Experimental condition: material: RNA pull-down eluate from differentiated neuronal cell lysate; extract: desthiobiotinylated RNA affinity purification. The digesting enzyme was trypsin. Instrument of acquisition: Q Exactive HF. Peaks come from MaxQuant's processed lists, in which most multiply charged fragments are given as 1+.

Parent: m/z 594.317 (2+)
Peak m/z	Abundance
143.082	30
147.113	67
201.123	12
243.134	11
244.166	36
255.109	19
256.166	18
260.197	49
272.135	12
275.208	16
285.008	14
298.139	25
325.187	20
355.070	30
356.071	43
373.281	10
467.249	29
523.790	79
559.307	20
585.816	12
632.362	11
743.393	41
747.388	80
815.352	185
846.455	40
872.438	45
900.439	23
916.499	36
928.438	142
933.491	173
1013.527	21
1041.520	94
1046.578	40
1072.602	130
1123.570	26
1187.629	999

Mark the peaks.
{"y(1)": 147.113, "y(2)": 260.197, "y(3)": 373.281, "y(8)": 916.499, "y(9)": 1072.602, "b(2)": 272.135, "b(7)": 815.352, "b(8)": 928.438, "b(9)": 1041.520, "b(2)-NH3": 255.109, "a(8)": 900.439, "a(9)": 1013.527, "p": 1187.629}

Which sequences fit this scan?
DRPETSEILK, probability 0.99

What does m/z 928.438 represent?
Identity of m/z 928.438: b(8) - the first 8 residues (DRPETSEI), charge 1+.

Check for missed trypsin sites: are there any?
It has none.

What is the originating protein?
Interferon-induced, double-stranded RNA-activated protein kinase (Eif2ak2, Q03963), residues 489 to 498.

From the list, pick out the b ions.
b2, b7, b8 and b9.